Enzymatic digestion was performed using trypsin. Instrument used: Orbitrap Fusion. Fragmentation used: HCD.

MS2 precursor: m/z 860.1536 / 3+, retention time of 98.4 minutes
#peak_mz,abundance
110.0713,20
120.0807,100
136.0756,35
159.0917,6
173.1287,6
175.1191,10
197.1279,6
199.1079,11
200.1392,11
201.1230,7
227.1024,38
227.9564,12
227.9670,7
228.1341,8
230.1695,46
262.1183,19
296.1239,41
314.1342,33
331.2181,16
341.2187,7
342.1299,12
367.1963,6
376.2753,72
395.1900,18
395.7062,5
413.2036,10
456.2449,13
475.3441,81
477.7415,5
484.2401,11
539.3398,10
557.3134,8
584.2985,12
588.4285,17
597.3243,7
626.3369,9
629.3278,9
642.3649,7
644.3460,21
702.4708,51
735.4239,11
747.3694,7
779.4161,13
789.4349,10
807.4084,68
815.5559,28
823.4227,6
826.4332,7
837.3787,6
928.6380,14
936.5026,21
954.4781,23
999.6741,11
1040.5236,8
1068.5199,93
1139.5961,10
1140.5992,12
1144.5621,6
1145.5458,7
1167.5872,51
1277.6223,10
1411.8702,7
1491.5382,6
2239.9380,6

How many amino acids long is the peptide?
Length: 19 residues.

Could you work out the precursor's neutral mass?
In daltons, 2577.439, from (m/z − 1.00728) × 3.

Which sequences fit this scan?
[TMT6plex]-TPESYFNVPESVALLNIVK[TMT6plex], firm, 99%

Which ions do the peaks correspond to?
376.2753 [y1], 475.3441 [y2], 588.4285 [y3], 702.4708 [y4], 815.5559 [y5], 928.6380 [y6], 999.6741 [y7], 1411.8702 [y11], 331.2181 [b1], 557.3134 [b3], 644.3460 [b4], 807.4084 [b5], 954.4781 [b6], 1068.5199 [b7], 1167.5872 [b8], 626.3369 [b4-H2O], 779.4161 [a5], 1040.5236 [a7], 1139.5961 [a8], 197.1279 [int VP], 199.1079 [int PE-CO], 200.1392 [int LN-CO], 227.1024 [int PE], 228.1341 [int LN], 262.1183 [int FN], 296.1239 [int PES-H2O], 314.1342 [int PES], 341.2187 [int LLN], 413.2036 [int VPES], 484.2401 [int PESVA], 597.3243 [int PESVAL], 120.0807 [Imm-F], 136.0756 [Imm-Y], 230.1695 [tag ion], 1140.5992 [a8+i]

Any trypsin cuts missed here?
None present.

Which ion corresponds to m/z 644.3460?
m/z: 644.3460 | Ion: b4 | Description: the first 4 residues (TPES), charge 1+